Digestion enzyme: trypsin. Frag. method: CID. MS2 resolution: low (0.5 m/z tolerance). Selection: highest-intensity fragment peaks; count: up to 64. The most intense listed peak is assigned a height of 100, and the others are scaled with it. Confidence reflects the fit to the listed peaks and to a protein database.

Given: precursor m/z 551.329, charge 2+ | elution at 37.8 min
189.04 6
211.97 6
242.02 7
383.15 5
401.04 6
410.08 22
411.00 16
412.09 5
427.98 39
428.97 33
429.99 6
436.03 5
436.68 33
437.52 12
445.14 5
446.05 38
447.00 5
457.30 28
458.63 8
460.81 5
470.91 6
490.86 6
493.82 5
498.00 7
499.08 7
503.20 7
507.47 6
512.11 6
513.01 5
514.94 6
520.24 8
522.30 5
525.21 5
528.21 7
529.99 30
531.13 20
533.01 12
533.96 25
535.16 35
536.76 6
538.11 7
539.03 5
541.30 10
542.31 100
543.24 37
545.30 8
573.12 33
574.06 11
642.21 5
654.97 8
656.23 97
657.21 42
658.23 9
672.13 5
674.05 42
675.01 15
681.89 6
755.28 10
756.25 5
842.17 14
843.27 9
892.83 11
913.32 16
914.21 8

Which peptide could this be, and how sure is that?
STASVPVTIVK (0.99)

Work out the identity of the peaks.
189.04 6 b2
211.97 6 ?
242.02 7 b3-H2O
383.15 5 ?
401.04 6 ?
410.08 22 ?
411.00 16 ?
412.09 5 ?
427.98 39 b5-H2O
428.97 33 ?
429.99 6 ?
436.03 5 ?
436.68 33 ?
437.52 12 ?
445.14 5 ?
446.05 38 b5
447.00 5 b5 M+1
457.30 28 y9(2+)
458.63 8 ?
460.81 5 ?
470.91 6 ?
490.86 6 ?
493.82 5 ?
498.00 7 ?
499.08 7 ?
503.20 7 ?
507.47 6 ?
512.11 6 ?
513.01 5 ?
514.94 6 ?
520.24 8 ?
522.30 5 ?
525.21 5 b6-H2O
528.21 7 ?
529.99 30 ?
531.13 20 ?
533.01 12 ?
533.96 25 ?
535.16 35 ?
536.76 6 ?
538.11 7 ?
539.03 5 ?
541.30 10 y5-H2O
542.31 100 precursor-H2O(2+)
543.24 37 ?
545.30 8 ?
573.12 33 ?
574.06 11 ?
642.21 5 b7
654.97 8 ?
656.23 97 y6
657.21 42 y6 M+1
658.23 9 ?
672.13 5 ?
674.05 42 ?
675.01 15 ?
681.89 6 ?
755.28 10 y7
756.25 5 y7 M+1
842.17 14 y8
843.27 9 y8 M+1
892.83 11 ?
913.32 16 y9
914.21 8 y9 M+1

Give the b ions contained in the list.
b2, b5 and b7.